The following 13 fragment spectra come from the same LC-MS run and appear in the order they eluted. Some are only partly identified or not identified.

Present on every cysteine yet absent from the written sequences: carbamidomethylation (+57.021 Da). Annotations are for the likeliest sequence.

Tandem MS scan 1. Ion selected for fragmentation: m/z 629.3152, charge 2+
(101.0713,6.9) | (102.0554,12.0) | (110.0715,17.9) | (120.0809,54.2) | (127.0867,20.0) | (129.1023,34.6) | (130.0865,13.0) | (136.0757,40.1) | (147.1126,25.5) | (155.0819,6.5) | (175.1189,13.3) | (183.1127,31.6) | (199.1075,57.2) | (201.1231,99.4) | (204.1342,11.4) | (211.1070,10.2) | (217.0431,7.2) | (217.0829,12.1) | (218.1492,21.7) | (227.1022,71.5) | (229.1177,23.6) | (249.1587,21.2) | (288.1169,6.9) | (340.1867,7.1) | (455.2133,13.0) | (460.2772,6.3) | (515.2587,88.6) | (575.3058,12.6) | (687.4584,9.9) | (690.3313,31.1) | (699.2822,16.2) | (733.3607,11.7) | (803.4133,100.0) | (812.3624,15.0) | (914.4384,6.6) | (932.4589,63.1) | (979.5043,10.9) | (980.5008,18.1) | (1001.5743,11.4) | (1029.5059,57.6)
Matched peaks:
y1: 147.1126
y2: 218.1492
y4: 460.2772
y5: 575.3058
y6: 690.3313
y7: 803.4133
y8: 932.4589
y9: 1029.5059
y9^2: 515.2587
b2: 229.1177
b4: 455.2133
y1-H2O: 129.1023
y1-NH3: 130.0865
y8-H2O: 914.4384
b2-H2O: 211.1070
a1: 102.0554
a2: 201.1231
int(PE-CO): 199.1075
int(PE): 227.1022
int(PEL): 340.1867
int(PELDDE): 699.2822
Proposed peptide: EVPELDDELAK [near certain, 99%]
Modifications: none
Molecular formula: C54H88N12O22
Monoisotopic mass: 1256.6136 Da
Backbone bonds with an ion: 8 of 10
Species: Streptococcus mutans
Measured neutral mass: 1256.616 Da

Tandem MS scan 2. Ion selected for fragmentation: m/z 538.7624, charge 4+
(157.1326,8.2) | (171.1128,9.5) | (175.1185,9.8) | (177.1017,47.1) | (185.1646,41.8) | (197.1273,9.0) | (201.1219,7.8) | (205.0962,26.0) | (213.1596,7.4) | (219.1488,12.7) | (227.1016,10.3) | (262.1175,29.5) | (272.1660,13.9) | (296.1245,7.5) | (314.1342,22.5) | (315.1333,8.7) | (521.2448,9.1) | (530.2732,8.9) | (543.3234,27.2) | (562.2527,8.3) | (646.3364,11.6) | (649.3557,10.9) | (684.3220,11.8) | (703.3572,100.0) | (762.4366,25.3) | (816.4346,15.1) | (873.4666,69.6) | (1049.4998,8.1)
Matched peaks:
y1: 175.1185
y6: 703.3572
b2: 205.0962
a2: 177.1017
Proposed peptide: GFDLGNAKPITMGM[Oxidation]WIGGDR [long shot, 30%] / GFDLGNAKPITM[Oxidation]GMWIGGDR [long shot, 25%]
These differ only in where the modification sits.
Measured neutral mass: 2151.020 Da

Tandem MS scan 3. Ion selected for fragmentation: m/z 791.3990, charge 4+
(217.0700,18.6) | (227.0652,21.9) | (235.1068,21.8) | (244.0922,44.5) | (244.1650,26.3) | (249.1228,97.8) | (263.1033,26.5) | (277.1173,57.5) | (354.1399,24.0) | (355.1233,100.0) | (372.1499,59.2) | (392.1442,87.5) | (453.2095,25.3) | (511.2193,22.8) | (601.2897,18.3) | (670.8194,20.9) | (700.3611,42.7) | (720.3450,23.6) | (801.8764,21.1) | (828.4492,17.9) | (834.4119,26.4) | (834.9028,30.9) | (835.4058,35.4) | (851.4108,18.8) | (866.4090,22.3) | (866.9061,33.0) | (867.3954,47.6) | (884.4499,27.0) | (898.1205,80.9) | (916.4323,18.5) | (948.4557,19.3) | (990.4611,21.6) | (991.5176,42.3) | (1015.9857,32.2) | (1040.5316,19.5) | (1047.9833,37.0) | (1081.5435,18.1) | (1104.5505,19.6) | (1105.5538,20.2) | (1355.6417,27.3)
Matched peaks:
y2: 244.1650
y5: 601.2897
y6: 700.3611
y7: 828.4492
y8: 991.5176
y23^3: 898.1205
b2: 244.0922
b3: 372.1499
b2-NH3: 227.0652
b3-H2O: 354.1399
b3-NH3: 355.1233
b4-H2O: 453.2095
Proposed peptide: QDQVPGETFASHDRIEVYVYKVENNPK [very likely, 90%]
Modifications: none
Molecular formula: C140H212N38O46
Monoisotopic mass: 3161.5418 Da
Backbone bonds with an ion: 8 of 26
Species: Streptococcus mutans
Measured neutral mass: 3161.567 Da

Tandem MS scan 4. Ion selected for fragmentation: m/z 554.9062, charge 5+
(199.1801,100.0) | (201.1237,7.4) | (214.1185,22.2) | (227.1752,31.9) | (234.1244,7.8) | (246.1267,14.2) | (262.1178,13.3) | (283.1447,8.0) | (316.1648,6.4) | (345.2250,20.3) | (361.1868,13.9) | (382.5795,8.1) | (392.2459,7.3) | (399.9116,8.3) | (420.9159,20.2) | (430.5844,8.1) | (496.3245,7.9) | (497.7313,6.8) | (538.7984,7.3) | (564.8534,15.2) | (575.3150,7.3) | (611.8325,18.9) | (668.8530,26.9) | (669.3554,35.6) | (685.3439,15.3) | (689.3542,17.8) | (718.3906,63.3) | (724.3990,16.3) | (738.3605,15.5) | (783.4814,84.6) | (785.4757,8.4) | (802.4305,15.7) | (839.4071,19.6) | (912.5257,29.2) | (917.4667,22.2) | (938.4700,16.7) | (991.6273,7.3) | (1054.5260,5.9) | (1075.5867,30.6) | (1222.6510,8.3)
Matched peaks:
y3: 345.2250
y5: 575.3150
y6: 689.3542
y7: 802.4305
y8: 917.4667
y9: 1054.5260
y12^2: 685.3439
b9: 991.6273
b9^2: 496.3245
b10^2: 564.8534
y16-NH3^2: 938.4700
Proposed peptide: VRKPNALVLHCLPAFHDLNTEIGR [very likely, 90%]
Modifications: only the fixed ones
Molecular formula: C123H200N38O33S
Monoisotopic mass: 2769.4861 Da
Backbone bonds with an ion: 9 of 23
Species: Streptococcus mutans
Measured neutral mass: 2769.495 Da
Probable co-eluting peptide: LIVNFYEPNKGIVR (3+, m/z 554.65): b2 227.1752, y7 783.4814, y8 912.5257, y9 1075.5867, y10 1222.6510

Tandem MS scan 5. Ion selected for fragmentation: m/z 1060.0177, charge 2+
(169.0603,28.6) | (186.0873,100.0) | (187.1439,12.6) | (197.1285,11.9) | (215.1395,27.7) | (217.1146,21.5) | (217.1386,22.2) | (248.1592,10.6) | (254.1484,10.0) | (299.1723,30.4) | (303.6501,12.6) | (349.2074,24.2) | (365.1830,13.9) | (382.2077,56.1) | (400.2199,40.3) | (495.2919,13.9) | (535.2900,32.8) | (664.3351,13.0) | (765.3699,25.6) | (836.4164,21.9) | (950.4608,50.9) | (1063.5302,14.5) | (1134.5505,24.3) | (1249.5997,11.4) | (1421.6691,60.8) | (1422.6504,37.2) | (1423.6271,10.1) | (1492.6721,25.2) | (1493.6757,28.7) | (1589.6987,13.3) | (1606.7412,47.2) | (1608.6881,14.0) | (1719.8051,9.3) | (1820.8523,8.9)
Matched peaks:
y2: 248.1592
y3: 349.2074
y4: 535.2900
y5: 664.3351
y6: 765.3699
y7: 836.4164
y8: 950.4608
y9: 1063.5302
y11: 1249.5997
y13: 1421.6691
y14: 1492.6721
y15: 1606.7412
y16: 1719.8051
y17: 1820.8523
b2: 186.0873
b3: 299.1723
b4: 400.2199
y15-NH3: 1589.6987
b2-NH3: 169.0603
b4-H2O: 382.2077
b5-H2O: 495.2919
int(IT-CO): 187.1439
int(IT-H2O): 197.1285
int(IT): 215.1395
y14+i: 1493.6757
Proposed peptide: GQITINAGDDAINATEWTTK [near certain, 99%]
Modifications: none
Molecular formula: C90H143N25O34
Monoisotopic mass: 2118.0229 Da
Backbone bonds with an ion: 15 of 19
Species: Streptococcus mutans
Measured neutral mass: 2118.021 Da

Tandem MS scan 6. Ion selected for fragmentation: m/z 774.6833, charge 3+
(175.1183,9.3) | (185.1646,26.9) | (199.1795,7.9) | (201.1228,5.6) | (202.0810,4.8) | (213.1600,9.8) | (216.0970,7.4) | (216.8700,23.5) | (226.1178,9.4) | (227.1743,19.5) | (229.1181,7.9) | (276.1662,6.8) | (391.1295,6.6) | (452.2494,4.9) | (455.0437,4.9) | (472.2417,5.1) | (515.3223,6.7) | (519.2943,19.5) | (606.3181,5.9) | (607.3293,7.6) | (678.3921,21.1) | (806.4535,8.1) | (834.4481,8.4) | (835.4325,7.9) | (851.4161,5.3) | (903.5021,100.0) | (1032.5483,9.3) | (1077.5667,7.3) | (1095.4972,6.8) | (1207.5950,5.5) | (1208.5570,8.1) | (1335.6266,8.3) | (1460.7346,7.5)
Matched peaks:
y1: 175.1183
y4: 515.3223
y5: 678.3921
y6: 806.4535
y7: 903.5021
y7^2: 452.2494
y8: 1032.5483
b4-H2O: 391.1295
int(SI): 201.1228
int(PQ): 226.1178
int(ID): 229.1181
Proposed peptide: SSM[Oxidation]SIDFDNNYEPQYINIR [very likely, 90%]
Modifications: oxidation on M3
Molecular formula: C100H148N26O36S
Monoisotopic mass: 2321.0270 Da
Backbone bonds with an ion: 6 of 18
Species: Streptococcus mutans
Measured neutral mass: 2321.028 Da

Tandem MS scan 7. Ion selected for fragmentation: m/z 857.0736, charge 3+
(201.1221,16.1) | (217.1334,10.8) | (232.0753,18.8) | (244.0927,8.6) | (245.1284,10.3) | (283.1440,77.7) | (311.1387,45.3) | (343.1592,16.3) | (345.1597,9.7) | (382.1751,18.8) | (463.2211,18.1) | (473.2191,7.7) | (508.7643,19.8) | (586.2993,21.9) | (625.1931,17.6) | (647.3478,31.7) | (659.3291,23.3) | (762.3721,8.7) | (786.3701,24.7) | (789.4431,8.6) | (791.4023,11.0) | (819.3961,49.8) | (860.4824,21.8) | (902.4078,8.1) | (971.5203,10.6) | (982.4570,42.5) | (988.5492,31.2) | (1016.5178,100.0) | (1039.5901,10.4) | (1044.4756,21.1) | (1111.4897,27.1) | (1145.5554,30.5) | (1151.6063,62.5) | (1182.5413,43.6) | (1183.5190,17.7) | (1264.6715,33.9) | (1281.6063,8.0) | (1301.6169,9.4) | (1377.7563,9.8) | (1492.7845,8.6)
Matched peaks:
y7: 789.4431
y8: 860.4824
y9: 988.5492
y10: 1151.6063
y11: 1264.6715
y12: 1377.7563
y13: 1492.7845
b2: 311.1387
b3: 382.1751
y9-NH3: 971.5203
a2: 283.1440
Proposed peptide: FYAWCGYEDILYQANETAVKK [very likely, 90%]
Modifications: only the fixed ones
Molecular formula: C119H169N27O35S
Monoisotopic mass: 2568.1995 Da
Backbone bonds with an ion: 9 of 20
Species: Streptococcus mutans
Measured neutral mass: 2568.199 Da

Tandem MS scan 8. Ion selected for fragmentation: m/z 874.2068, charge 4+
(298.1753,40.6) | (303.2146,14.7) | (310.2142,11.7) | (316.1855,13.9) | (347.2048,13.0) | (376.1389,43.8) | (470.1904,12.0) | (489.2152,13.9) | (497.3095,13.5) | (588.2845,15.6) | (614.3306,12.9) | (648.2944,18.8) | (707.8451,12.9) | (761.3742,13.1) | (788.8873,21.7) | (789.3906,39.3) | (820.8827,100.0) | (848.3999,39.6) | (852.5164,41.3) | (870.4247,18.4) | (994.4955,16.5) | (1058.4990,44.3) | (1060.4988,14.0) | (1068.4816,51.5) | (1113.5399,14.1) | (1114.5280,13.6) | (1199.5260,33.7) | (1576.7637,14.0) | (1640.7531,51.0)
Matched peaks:
y3: 347.2048
y10: 1058.4990
y13^2: 707.8451
y15: 1640.7531
y15^2: 820.8827
y16^2: 870.4247
b5: 497.3095
b8: 852.5164
b11^2: 614.3306
y15-CH4SO^2: 788.8873
int(TVP): 298.1753
int(PVI): 310.2142
int(TIT): 316.1855
int(PMM[Oxidation]): 376.1389
int(PEEN): 470.1904
y15-CH4SO^2+i: 789.3906
Proposed peptide: TAKPVILEPMM[Oxidation]LVTITVPEENLGDVM[Oxidation]GHVTAR [toss-up, 50%] / TAKPVILEPM[Oxidation]MLVTITVPEENLGDVM[Oxidation]GHVTAR [toss-up, 40%]
These differ only in where the modification sits.
Species: Streptococcus mutans
Measured neutral mass: 3492.798 Da

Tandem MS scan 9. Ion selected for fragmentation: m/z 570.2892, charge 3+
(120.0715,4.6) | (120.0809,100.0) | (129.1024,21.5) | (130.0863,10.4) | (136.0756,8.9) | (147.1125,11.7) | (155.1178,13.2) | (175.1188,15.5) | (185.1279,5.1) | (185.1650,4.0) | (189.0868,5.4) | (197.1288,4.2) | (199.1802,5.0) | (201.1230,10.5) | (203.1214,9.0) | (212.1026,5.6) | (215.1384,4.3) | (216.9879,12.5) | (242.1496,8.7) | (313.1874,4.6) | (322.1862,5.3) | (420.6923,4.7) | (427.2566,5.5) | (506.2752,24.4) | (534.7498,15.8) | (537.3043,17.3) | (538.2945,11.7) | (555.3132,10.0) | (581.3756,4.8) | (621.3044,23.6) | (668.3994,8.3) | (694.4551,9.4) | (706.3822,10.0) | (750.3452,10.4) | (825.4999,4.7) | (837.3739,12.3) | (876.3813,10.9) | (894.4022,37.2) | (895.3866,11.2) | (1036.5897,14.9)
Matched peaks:
y1: 175.1188
y4: 506.2752
y5: 621.3044
y6: 750.3452
y7: 837.3739
y8: 894.4022
b2: 242.1496
b3: 313.1874
b5: 555.3132
b6: 668.3994
y8-H2O: 876.3813
b5-H2O: 537.3043
int(LA): 185.1279
int(LAIE): 427.2566
F immonium: 120.0809
Proposed peptide: QLAIELFGSEDSMIR [near certain, 99%]
Modifications: none
Molecular formula: C74H121N19O25S
Monoisotopic mass: 1707.8502 Da
Backbone bonds with an ion: 10 of 14
Species: Streptococcus mutans
Measured neutral mass: 1707.846 Da

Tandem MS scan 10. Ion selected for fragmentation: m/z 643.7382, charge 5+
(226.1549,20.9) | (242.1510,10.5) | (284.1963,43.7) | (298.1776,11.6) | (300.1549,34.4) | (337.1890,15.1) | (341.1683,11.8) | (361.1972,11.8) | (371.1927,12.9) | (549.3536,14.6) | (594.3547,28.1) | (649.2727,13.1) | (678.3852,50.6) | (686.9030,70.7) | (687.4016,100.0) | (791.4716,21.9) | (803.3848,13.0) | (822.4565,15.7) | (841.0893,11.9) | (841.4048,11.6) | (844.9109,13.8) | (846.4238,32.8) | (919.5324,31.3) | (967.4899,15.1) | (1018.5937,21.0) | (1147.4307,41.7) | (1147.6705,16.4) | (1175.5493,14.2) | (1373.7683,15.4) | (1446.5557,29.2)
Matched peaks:
y4: 549.3536
y5: 678.3852
y6: 791.4716
y7: 919.5324
y8: 1018.5937
y11^2: 686.9030
y15^2: 967.4899
b3: 284.1963
b22^3: 846.4238
int(LGE): 300.1549
int(QIE): 371.1927
y11^2+i: 687.4016
Proposed peptide: VIALGEIGLDYHWMEDPKEVQIEVFKR [very likely, 90%]
Modifications: none
Molecular formula: C148H228N36O42S
Monoisotopic mass: 3213.6533 Da
Backbone bonds with an ion: 8 of 26
Species: Streptococcus mutans
Measured neutral mass: 3213.655 Da

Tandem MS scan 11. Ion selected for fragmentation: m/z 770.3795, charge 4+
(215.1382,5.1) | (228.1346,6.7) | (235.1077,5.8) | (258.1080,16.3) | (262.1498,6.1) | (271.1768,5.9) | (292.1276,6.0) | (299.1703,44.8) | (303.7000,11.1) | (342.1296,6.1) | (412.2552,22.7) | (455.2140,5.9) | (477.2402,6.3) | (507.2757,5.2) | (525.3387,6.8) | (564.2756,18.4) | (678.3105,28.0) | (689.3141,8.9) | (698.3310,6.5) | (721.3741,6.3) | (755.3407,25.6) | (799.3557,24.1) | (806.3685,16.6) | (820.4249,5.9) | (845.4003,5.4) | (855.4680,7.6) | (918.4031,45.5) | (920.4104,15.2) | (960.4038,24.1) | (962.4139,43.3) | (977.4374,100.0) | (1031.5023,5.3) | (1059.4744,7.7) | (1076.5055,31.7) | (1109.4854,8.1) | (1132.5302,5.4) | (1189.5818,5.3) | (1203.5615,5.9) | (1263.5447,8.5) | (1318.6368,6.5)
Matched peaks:
y2: 262.1498
y4: 477.2402
y5: 564.2756
y6: 678.3105
y7: 806.3685
y8: 920.4104
y9: 977.4374
y10: 1076.5055
y11: 1189.5818
y12: 1318.6368
b3: 299.1703
b4: 412.2552
b5: 525.3387
y9-NH3: 960.4038
y10-NH3: 1059.4744
a3: 271.1768
int(TI): 215.1382
int(NI): 228.1346
int(QE): 258.1080
int(YQ): 292.1276
Proposed peptide: ANIIIEETINGVDSYQELVGNQNSSQSR [very likely, 90%]
Modifications: none
Molecular formula: C128H208N38O50
Monoisotopic mass: 3077.4901 Da
Backbone bonds with an ion: 13 of 27
Species: Streptococcus mutans
Measured neutral mass: 3077.489 Da
Probable co-eluting peptide: RAETPEDYFATLYGFNFDR (3+, m/z 771.36): y6 755.3407, b7 799.3557, y7 918.4031, b8 962.4139, b9 1109.4854

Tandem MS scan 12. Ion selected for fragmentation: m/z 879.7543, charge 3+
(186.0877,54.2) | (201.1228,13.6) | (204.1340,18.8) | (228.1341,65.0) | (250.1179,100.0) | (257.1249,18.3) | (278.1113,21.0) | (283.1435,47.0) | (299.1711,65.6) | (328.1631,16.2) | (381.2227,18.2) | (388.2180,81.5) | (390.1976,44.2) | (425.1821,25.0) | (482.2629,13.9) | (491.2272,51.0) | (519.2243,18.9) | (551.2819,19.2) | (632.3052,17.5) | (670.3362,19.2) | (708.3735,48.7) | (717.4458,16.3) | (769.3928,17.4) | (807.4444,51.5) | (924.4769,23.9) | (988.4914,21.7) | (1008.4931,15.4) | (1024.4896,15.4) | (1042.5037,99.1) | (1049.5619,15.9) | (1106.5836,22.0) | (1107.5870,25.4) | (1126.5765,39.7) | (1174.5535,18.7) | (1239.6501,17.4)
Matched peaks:
y4: 482.2629
y6: 670.3362
y10: 1042.5037
b2: 278.1113
b3: 425.1821
b9: 1008.4931
y5-H2O: 551.2819
y10-H2O: 1024.4896
a2: 250.1179
Proposed peptide: NYFGGEIVQQLNTMGTDVTSSTFK [very likely, 90%]
Modifications: none
Molecular formula: C115H177N29O40S
Monoisotopic mass: 2636.2428 Da
Backbone bonds with an ion: 6 of 23
Species: Streptococcus mutans
Measured neutral mass: 2636.241 Da

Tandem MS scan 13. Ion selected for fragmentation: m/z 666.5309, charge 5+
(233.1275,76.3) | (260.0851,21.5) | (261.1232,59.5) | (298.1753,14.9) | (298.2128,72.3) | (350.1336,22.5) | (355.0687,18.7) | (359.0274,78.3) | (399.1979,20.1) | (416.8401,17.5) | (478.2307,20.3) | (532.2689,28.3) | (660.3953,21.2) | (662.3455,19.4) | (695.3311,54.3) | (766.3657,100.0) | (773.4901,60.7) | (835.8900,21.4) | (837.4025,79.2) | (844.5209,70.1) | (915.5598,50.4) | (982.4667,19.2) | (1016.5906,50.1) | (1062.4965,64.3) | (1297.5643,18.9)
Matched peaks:
y3: 399.1979
y8: 982.4667
y11: 1297.5643
y14^2: 835.8900
b3: 298.2128
Proposed peptide: AILLPDLPYAYDALEPYIDAETMTLHHDK [toss-up, 60%]
Measured neutral mass: 3327.618 Da
Probable co-eluting peptide: IGYNLELSGDVAAYGQAEK (3+, m/z 666.66): y5 532.2689, y6 695.3311, y7 766.3657, y8 837.4025, b10 1062.4965

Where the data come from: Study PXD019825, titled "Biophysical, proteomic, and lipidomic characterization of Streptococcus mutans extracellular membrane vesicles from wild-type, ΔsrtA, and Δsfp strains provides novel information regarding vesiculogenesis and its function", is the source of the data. The sample under study is from Streptococcus mutans serotype C. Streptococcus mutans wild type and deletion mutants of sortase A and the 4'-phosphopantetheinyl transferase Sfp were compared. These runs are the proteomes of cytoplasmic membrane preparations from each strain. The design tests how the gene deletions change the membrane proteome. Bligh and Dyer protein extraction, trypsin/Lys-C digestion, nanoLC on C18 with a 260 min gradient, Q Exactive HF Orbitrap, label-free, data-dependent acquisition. The proteins underwent trypsin digestion. Instrument of acquisition: Q Exactive HF.